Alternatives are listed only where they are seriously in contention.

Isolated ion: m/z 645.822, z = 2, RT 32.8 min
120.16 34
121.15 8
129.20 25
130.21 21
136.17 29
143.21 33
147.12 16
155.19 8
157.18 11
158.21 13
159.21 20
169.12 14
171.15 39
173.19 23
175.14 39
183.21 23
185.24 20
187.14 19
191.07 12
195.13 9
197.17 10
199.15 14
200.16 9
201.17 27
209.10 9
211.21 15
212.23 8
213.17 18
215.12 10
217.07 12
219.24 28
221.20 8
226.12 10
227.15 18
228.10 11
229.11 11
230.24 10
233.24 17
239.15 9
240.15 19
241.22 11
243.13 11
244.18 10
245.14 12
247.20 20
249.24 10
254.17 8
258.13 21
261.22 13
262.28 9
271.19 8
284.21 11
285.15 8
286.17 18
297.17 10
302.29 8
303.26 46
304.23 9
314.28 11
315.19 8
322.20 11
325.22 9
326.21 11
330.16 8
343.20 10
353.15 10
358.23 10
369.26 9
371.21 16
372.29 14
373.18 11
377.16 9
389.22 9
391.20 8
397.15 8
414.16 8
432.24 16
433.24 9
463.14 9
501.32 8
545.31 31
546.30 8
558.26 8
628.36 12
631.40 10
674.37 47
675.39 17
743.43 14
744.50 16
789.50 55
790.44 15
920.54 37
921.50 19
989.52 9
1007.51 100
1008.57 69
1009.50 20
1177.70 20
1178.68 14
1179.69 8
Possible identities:
#1 LGISMDELEQR, probability 99%
Mods: none
Chemical formula: C53H91N15O20S
Source protein: Uncharacterized protein LOC410793 (LOC410793, A0A7M7GX17)
Location: 384-394
Organism: Apis mellifera
Measured neutral mass: 1289.629 Da
Labelled peaks: 143.21 a2; 157.18 y1-H2O; 171.15 b2; 175.14 y1; 284.21 b3; 286.17 y2-NH3; 303.26 y2; 371.21 b4; 432.24 y3; 545.31 y4; 546.30 y4 M+1; 674.37 y5; 675.39 y5 M+1; 789.50 y6; 790.44 y6 M+1; 920.54 y7; 921.50 y7 M+1; 989.52 y8-H2O; 1007.51 y8; 1008.57 y8 M+1; 1177.70 y10; 1178.68 y10 M+1

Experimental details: The sample under study is from Apis mellifera. Experimental condition: material: hemocytes; extract: cell-surface tryptic shaving peptides. Digestion: trypsin. Spectra were acquired by HCD fragmentation; the instrument was Orbitrap Exploris 240. Expect fragment mass errors of up to 0.5 m/z.